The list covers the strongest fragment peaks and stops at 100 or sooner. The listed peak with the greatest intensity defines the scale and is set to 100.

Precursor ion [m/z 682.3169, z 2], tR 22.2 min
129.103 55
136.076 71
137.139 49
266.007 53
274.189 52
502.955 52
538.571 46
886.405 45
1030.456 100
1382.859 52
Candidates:
#1 YGIGSGYEFSQR | 0.60
#2 none of these | 0.40
Neutral mass: 1362.619 Da
What each peak is:
y7 886.405
y9 +GS 1030.456
imm. Y 136.076

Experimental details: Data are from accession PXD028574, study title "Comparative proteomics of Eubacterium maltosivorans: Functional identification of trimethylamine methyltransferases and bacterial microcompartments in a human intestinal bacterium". Taxon: Eubacterium maltosivorans. The protein sample was treated with trypsin for digestion. Note that the data were acquired on Orbitrap Exploris 480 with HCD fragmentation.